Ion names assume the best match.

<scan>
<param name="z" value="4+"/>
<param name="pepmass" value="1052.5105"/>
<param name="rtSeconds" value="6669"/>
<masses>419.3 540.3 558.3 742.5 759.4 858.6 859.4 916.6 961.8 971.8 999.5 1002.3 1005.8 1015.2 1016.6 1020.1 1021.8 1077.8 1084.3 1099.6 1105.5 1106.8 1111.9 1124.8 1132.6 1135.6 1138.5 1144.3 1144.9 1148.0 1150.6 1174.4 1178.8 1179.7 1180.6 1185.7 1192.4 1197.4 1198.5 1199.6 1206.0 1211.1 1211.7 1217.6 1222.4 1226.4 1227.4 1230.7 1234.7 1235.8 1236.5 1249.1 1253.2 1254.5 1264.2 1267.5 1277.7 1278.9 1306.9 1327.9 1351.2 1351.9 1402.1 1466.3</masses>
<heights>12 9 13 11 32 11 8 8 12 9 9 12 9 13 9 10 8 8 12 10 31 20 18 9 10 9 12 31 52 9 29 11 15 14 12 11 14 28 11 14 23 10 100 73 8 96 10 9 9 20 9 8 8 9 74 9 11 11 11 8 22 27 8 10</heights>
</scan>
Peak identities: 419.3 is y3 +EDR; 759.4 is y6 +QVI; 858.6 is y7 +V; 1277.7 is y11; 1217.6 is y32^3+; 558.3 is b5; 1253.2 is b22^2+; 1351.2 is b24^2+ +PV; 1402.1 is b25^2+ +T; 742.5 is y6-NH3; 1099.6 is y10-H2O; 916.6 is y16-H2O^2+; 540.3 is b5-H2O; 1278.9 is y11 isotope
Proposed sequence: (cam)-LASTQPGC(cam)QPTQTTDAFVLFHFPVTQC(cam)GTTVQVIEDR (very low, 35%)
Neutral mass: 4206.013 Da

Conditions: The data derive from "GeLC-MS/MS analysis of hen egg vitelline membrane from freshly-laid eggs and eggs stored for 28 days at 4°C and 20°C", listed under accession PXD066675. Organism of origin: Gallus gallus. Recorded for this sample: strain: Lohmann Tradition laying hens; material: egg vitelline membrane; time: 28 days storage; treatment: storage at 4 °C. Digestion of the proteins employed trypsin. Instrument = LTQ Orbitrap Velos. Fragment tolerance: 0.5 m/z.